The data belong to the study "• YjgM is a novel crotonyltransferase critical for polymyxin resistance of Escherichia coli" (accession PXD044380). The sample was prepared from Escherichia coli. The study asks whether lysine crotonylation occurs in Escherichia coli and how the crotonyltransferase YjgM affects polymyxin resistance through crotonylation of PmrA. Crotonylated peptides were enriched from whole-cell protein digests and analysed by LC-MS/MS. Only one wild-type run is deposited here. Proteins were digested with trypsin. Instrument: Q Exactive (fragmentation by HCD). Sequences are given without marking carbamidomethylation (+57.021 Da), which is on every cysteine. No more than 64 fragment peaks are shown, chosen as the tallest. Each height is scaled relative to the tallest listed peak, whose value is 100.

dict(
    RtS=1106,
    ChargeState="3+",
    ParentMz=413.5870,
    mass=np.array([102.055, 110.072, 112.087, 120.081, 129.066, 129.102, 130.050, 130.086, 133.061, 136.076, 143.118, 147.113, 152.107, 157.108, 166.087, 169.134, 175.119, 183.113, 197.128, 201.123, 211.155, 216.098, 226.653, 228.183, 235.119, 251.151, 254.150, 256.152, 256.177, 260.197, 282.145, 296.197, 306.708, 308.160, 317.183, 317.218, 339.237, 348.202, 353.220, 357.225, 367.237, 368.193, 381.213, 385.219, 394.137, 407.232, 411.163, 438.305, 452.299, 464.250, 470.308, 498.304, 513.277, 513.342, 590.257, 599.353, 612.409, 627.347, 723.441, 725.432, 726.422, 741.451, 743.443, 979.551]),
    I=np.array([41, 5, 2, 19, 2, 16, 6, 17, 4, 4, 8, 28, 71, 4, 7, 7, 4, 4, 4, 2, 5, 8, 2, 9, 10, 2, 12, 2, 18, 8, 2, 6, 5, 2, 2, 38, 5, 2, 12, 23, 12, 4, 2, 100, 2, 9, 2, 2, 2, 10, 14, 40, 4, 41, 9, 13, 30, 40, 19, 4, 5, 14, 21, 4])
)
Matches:
#1 RVEIEVK[Crotonyl]GIK, probability 99%
PTMs: crotonylation on K7
Elemental formula: C56H99N15O16
Mass error: -0.2 ppm
Explained intensity: 71%
Backbone bonds with an ion: 8 of 9
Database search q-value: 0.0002
Organism: Escherichia coli
Observed mass: 1237.739 Da
Order not shown by the fragments: R1-V2
Peak identities:
* 147.113 = y1
* 260.197 = y2
* 317.218 = y3
* 513.342 = y4
* 612.409 = y5
* 306.708 = y5^2+
* 741.451 = y6
* 256.177 = b2
* 385.219 = b3
* 498.304 = b4
* 627.347 = b5
* 726.422 = b6
* 979.551 = b8
* 129.102 = y1-H2O
* 130.086 = y1-NH3
* 723.441 = y6-H2O
* 120.081 = b2-NH3^2+
* 368.193 = b3-NH3
* 228.183 = a2
* 357.225 = a3
* 470.308 = a4
* 599.353 = a5
* 254.150 = int. K[Crotonyl]G
* 296.197 = int. VK[Crotonyl]
* 353.220 = int. VK[Crotonyl]G
* 367.237 = int. K[Crotonyl]GI
* 102.055 = E immonium
* 112.087 = R-NH3 immonium